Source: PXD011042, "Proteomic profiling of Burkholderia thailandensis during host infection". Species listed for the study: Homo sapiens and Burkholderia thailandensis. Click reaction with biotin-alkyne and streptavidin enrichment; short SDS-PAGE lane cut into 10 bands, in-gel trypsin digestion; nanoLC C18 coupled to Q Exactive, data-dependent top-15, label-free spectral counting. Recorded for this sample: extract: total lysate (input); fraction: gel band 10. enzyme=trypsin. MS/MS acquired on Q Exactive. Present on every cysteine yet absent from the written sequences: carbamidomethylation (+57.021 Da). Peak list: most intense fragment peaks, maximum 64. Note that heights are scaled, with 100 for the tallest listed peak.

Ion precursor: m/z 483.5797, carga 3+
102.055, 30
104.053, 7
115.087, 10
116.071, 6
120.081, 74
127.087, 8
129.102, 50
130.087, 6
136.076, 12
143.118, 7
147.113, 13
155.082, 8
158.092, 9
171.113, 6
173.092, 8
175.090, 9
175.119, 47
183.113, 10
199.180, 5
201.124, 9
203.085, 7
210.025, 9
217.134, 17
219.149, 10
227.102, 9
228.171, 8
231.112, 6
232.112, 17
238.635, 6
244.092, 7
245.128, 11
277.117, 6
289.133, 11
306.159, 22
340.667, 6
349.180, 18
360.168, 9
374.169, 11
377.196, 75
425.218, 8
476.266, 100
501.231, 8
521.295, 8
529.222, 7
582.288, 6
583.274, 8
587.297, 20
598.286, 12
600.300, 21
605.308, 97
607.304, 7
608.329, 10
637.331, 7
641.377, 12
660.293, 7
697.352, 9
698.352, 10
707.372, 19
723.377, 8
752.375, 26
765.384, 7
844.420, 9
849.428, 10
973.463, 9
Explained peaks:
175.119: y1 +R
306.159: y2 +M
377.196: y3 +A
476.266: y4 +V
238.635: y4²⁺
605.308: y5 +E
752.375: y6 +F
849.428: y7 +P
425.218: y7²⁺
228.171: b2 +VK
600.300: b5 +ENE
697.352: b6 +P
349.180: b6²⁺
844.420: b7 +F
973.463: b8 +E
158.092: y1-NH3
289.133: y2-NH3
360.168: y3-NH3
587.297: y5-H2O
582.288: b5-H2O
583.274: b5-NH3
340.667: b6-NH3²⁺
143.118: int. VA-CO
171.113: int. VA
175.090: int. AM-CO
203.085: int. AM
217.134: int. PF-CO
227.102: int. EP
244.092: int. EN
245.128: int. PF
277.117: int. FE
374.169: int. EPF
501.231: int. KENE
102.055: immonium E
104.053: immonium M
120.081: immonium F
Peptide: VKENEPFEVAMR
Probability correct: 0.95
Modified residues: none | Calculated mass: 1447.7129 Da | Mass error: +3.0 ppm | Source protein: Small ribosomal subunit protein bS21B (rpsU2, Q2T7N1) | Residues: 6-17 | Taxon: Burkholderia thailandensis | Observed mass: 1447.717 Da | Stretches of unproven order: V1-K2, E3-E5